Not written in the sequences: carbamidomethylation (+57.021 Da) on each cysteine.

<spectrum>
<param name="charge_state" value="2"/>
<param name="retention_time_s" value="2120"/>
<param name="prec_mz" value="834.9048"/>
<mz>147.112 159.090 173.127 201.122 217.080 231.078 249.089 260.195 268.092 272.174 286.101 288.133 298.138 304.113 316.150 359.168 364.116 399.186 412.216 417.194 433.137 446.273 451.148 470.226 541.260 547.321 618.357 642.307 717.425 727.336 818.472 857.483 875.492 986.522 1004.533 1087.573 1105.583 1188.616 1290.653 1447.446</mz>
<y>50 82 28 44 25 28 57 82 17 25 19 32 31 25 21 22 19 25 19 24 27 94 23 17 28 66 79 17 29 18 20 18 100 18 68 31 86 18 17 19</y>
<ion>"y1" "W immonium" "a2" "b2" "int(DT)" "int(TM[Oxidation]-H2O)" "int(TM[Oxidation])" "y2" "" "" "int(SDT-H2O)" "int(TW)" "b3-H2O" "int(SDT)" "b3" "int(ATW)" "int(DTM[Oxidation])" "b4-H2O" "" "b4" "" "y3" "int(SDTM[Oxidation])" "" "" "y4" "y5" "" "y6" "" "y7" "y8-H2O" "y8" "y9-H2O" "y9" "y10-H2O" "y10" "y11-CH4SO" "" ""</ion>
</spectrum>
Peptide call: LSDTM[Oxidation]TEGTVATWLK, almost certain, 99%
Elemental formula: C72H117N17O26S
Error: -7.5 ppm
Share of listed intensity explained: 86%
Cleavages seen: 13 of 14
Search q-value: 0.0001
Source protein: Dihydrolipoamide acetyltransferase component of pyruvate dehydrogenase complex (Fjoh_1552, A5FJN7)
Protein's organism: Flavobacterium johnsoniae
Precursor neutral mass: 1667.795 Da

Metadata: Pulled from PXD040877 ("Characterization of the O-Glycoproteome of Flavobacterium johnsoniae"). Source organism: Flavobacterium johnsoniae UW101. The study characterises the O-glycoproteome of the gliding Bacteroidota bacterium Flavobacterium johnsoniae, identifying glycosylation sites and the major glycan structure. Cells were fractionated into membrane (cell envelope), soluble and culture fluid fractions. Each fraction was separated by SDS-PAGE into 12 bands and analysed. Sample details: strain: UW101; material: soluble fraction; extract: SDS-PAGE gel bands, trypsin digest. Digestion: trypsin. Acquisition was done on Orbitrap Fusion Lumos.